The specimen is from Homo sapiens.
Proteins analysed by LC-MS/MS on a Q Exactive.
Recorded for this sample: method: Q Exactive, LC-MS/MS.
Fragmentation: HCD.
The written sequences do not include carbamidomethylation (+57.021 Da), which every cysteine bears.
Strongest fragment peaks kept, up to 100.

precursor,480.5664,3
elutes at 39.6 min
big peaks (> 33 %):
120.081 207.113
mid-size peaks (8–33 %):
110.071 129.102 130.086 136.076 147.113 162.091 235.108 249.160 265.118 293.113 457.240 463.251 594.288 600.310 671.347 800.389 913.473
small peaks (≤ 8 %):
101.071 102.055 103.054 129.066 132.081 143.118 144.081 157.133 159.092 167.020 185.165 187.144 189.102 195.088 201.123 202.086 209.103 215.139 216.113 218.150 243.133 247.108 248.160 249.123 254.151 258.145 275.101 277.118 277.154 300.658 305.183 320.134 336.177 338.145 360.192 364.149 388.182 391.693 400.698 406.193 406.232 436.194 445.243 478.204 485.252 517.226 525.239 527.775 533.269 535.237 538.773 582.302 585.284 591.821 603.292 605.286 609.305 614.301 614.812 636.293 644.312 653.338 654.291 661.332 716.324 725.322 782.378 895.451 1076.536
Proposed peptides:
1. SFEYIEAHGTGTK [99%]
Mods: none | Elemental formula: C64H94N16O22 | Theoretical neutral mass: 1438.6729 Da | Explained intensity: 84% | Cleavages seen: 11 of 12 | From protein: Fatty acid synthase (FASN, P49327) | Residues: 286-298 | Organism: Homo sapiens | Observed mass: 1438.677 Da
Ions assigned:
a2: 207.113
immonium F: 120.081
y8: 800.389
internal EY-CO: 265.118
immonium Y: 136.076
y5: 463.251
b2: 235.108
y7: 671.347
internal YI-CO: 249.160
y1: 147.113
y1-H2O: 129.102
y6: 600.310
immonium H: 110.071
internal EY: 293.113
y1-NH3: 130.086
y9: 913.473
y11-H2O²⁺: 594.288
y9²⁺: 457.240
y10²⁺: 538.773
y8-H2O: 782.378
immonium E: 102.055
y8-H2O²⁺: 391.693
y8²⁺: 400.698
internal IE: 243.133
internal FE-CO: 249.123
y11²⁺: 603.292
y7²⁺: 336.177
internal YI: 277.154
internal FE: 277.118
internal EY-H2O: 275.101
internal IE-CO: 215.139
y6²⁺: 300.658
b3: 364.149
y6-H2O: 582.302
y4: 406.232
y5-H2O: 445.243
y3: 305.183
y7-H2O: 653.338
internal AH: 209.103
internal HG: 195.088
internal EAH: 338.145
y2: 248.160
internal EYIE: 535.237
y10: 1076.536
internal EAH-H2O: 320.134